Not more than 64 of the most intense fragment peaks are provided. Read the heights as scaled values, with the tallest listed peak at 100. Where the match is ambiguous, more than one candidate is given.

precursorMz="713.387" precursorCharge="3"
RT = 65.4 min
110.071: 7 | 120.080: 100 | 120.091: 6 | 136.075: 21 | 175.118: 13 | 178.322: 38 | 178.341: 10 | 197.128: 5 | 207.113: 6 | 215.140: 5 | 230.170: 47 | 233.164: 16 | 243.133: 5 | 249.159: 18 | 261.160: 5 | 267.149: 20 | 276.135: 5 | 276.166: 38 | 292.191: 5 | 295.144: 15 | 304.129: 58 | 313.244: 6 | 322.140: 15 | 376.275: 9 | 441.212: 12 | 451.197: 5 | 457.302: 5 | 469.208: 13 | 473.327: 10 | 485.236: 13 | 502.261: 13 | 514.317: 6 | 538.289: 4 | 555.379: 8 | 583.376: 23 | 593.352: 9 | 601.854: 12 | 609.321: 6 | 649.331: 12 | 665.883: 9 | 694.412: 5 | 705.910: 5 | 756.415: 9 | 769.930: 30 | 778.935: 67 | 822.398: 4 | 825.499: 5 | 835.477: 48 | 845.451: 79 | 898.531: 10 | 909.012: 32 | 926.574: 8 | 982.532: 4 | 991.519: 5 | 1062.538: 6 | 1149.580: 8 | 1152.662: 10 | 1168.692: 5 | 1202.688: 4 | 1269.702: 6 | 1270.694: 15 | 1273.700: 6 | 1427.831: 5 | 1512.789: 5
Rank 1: SSFFIEPQK(tmt)PVFPETR
How sure: confident, 99%
Next best: none
Elemental formula: C98[13C]4H153N22[15N]O27; Theoretical neutral mass: 2137.1411 Da; Matched intensity: 70%; Bond coverage: 11 of 15; Organism: Homo sapiens; Neutral mass: 2137.139 Da; Stretches of unproven order: S1-F3, P10-V11, P13-E14
Peak identities: 120.080 -> Imm-F; 175.118 -> y1; 197.128 -> int. PV; 215.140 -> int. IE-CO; 230.170 -> intact tag; 233.164 -> int. FI-CO; 243.133 -> int. IE; 261.160 -> int. FI; 267.149 -> int. FF-CO; 276.166 -> y2; 295.144 -> int. FF; 304.129 -> b3-H2O; 322.140 -> b3; 441.212 -> a4; 451.197 -> b4-H2O; 469.208 -> b4; 485.236 -> y4-NH3; 502.261 -> y4; 583.376 -> int. PQK(tmt); 601.854 -> y8^2; 649.331 -> y5; 665.883 -> y9^2; 769.930 -> y11-H2O^2; 778.935 -> y11^2; 835.477 -> y12^2; 845.451 -> y7; 909.012 -> y13^2; 1427.831 -> y10

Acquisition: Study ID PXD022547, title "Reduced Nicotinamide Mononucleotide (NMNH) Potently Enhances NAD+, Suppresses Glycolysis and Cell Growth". The biological source of the sample is Homo sapiens. Sample conditions: material: cultured cells. The peptides come from proteins digested with trypsin. For these measurements the instrument was Orbitrap Fusion Lumos and fragmentation was done by HCD.